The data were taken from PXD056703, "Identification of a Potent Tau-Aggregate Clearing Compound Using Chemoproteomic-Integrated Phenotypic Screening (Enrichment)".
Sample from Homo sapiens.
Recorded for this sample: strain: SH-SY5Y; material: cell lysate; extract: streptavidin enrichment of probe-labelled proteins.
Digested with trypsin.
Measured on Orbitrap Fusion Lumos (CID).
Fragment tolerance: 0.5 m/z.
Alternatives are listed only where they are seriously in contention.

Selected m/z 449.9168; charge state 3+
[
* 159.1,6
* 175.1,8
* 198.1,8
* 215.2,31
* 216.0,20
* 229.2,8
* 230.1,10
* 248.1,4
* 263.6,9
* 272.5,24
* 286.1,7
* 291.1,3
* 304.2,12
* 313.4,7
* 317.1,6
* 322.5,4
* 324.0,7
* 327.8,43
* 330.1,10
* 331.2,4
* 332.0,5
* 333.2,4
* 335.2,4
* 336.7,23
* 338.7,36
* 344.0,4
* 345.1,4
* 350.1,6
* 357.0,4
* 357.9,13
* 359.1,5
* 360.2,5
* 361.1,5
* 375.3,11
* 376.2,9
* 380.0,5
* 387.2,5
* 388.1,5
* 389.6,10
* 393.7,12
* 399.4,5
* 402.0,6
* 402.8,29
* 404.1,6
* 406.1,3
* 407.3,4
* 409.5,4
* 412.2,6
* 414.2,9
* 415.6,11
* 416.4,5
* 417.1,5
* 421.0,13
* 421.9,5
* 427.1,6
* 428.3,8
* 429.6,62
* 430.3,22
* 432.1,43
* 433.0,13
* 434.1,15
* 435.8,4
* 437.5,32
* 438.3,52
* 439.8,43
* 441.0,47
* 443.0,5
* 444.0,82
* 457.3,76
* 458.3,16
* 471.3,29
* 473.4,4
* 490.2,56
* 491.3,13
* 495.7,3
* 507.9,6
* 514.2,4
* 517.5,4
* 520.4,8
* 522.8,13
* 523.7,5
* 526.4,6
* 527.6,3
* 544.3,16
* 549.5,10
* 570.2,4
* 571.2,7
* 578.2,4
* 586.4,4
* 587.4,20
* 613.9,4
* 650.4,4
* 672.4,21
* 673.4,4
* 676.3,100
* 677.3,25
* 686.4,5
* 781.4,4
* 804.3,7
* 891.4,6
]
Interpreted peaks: y1 (175.1); y2 (304.2); y3 (490.2); y4 (676.3); y4²⁺ (338.7); y5 (804.3); y5²⁺ (402.8); y6 (891.4); y7²⁺ (495.7); b2 (457.3); b2²⁺ (229.2); b3 (544.3); b4 (672.4); b4²⁺ (336.7); b5²⁺ (429.6); b6²⁺ (522.8); b7²⁺ (587.4); y2-H2O (286.1); y5-H2O²⁺ (393.7); b3-H2O (526.4); b4-H2O²⁺ (327.8); b5-H2O²⁺ (421.0); parent-H2O³⁺ (444.0); imm(W) (159.1); b2 13C (458.3); y3 13C (491.3); b4 13C (673.4); y4 13C (677.3)
Top hit: K[+229.1629]VSQWWER (probable)
Molecular formula: C60[13C]4H95N16[15N]O15
Calculated monoisotopic mass: 1346.7298 Da
Precursor error: -0.9 ppm
Bonds covered: 7 of 7
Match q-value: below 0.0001
Species: Homo sapiens
Measured neutral mass: 1346.729 Da
Stretches of unproven order: none